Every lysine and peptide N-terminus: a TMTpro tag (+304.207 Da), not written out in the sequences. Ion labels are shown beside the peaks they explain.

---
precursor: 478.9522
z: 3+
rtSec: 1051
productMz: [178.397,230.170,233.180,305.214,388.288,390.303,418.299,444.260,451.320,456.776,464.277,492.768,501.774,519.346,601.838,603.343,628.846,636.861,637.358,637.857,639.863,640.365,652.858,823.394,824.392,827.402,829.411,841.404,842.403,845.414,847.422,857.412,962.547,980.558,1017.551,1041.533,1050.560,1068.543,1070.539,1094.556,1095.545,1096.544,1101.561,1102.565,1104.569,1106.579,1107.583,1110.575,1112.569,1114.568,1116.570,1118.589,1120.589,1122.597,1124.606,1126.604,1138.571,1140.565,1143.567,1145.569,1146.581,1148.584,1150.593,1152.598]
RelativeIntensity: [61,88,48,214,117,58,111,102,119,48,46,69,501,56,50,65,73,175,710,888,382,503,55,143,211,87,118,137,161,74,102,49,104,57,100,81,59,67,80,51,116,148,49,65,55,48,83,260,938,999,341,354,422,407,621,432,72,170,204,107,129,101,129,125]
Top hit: none found
Neutral mass: 1433.835 Da

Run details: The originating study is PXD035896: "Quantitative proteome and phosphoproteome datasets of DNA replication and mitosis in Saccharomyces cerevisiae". Sample from Saccharomyces cerevisiae. The sample: strain: W303; material: cells; genotype: wild type; medium: YEPD (yeast extract, peptone, glucose); method: TMT isobaric labelling. Protease: trypsin. Fragmentation by HCD.